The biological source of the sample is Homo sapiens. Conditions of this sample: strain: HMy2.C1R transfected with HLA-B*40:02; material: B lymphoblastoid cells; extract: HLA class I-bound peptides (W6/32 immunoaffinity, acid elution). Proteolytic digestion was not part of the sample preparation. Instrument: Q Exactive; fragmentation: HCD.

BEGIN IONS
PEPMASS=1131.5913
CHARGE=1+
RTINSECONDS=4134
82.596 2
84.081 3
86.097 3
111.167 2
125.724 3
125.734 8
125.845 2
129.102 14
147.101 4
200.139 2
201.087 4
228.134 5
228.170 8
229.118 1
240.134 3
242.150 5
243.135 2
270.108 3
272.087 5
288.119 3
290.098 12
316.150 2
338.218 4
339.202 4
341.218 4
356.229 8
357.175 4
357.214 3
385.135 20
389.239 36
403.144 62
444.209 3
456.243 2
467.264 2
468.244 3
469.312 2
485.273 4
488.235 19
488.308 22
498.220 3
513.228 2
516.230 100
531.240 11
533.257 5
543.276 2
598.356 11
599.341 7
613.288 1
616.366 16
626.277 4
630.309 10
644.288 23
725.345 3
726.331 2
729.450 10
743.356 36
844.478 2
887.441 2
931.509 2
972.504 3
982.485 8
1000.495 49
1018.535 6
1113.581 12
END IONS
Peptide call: (+42.01)-ASSDIQVKEL (prob. 99%)
Modified residues: acetylation on the N-terminus
Matched intensity: 84%
Cleavages seen: 8 of 9
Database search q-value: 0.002
Source protein: Stathmin (STMN1, P16949)
Residues: 2-11
Taxon: Homo sapiens
Measured neutral mass: 1130.584 Da
Residues whose order the peaks leave open: K8-E9
Fragment annotation: 516.230 is b(5); 403.144 is b(4); 1000.495 is b(9); 743.356 is b(7); 389.239 is y(3); 644.288 is b(6); 488.308 is y(4); 488.235 is a(5); 616.366 is y(5); 290.098 is int. SSD; 1113.581 is prec-H2O; 598.356 is y(5)-H2O; 729.450 is y(6); 228.170 is int. VK; 982.485 is b(9)-H2O; 356.229 is int. QVK; 599.341 is y(5)-NH3; 1018.535 is y(9); 242.150 is int. IQ; 272.087 is int. SSD-H2O; 228.134 is int. QV; 201.087 is b(2); 357.175 is int. DIQ; 485.273 is int. QVKE; 341.218 is int. IQV; 339.202 is int. VKE-H2O; 626.277 is b(6)-H2O; 444.209 is int. SDIQ; 498.220 is b(5)-H2O; 86.097 is imm. L/I; 288.119 is b(3); 725.345 is b(7)-H2O; 84.081 is imm. K-NH3; 972.504 is a(9); 357.214 is int. VKE; 931.509 is y(8); 243.135 is y(2)-H2O; 844.478 is y(7); 726.331 is b(7)-NH3; 200.139 is int. QV-CO; 456.243 is int. DIQV; 316.150 is int. SDI; 469.312 is int. IQVK; 229.118 is int. DI